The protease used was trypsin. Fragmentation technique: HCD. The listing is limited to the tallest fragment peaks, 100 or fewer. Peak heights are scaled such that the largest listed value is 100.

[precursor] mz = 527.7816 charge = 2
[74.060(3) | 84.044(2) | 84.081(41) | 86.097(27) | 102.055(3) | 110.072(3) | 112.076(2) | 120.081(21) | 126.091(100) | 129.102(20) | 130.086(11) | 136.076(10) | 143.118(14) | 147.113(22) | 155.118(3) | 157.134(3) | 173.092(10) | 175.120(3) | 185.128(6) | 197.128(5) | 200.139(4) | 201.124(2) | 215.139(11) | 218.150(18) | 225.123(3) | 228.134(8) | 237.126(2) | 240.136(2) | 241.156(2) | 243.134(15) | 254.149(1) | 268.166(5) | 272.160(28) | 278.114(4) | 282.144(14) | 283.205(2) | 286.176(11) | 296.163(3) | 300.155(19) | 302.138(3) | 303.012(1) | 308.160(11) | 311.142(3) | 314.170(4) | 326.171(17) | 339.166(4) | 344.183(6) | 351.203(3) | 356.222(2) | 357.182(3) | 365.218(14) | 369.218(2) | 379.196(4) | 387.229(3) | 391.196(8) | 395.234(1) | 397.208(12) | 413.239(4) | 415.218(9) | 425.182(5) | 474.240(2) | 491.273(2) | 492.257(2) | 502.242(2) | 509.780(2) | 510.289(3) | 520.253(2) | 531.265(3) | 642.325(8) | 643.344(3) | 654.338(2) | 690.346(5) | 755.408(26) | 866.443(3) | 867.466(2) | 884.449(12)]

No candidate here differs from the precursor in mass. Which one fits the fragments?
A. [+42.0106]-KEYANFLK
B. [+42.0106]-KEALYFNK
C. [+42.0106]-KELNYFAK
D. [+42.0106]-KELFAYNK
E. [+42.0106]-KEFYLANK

[+42.0106]-KELNYFAK, listed as C. Totals of matched b and y ions: 4 for A, 4 for B, 9 for C, 6 for D and 4 for E.

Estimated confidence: 0.99
Interpreted peaks:
y1+	147.113
y2+	218.150
y3+	365.218
y5+	642.325
y6+	755.408
y7+	884.449
b2+	300.155
b3+	413.239
b5+	690.346
y1-H2O+	129.102
y1-NH3+	130.086
y2-H2O+	200.139
y2-NH3+	201.124
y7-H2O+	866.443
b2-H2O+	282.144
a1+	143.118
a2+	272.160
int LNY	391.196
int NYF	425.182
imm(E-H2O)	84.044
imm(K-NH3)	84.081
imm(L/I)	86.097
imm(E)	102.055
imm(F)	120.081
imm(Y)	136.076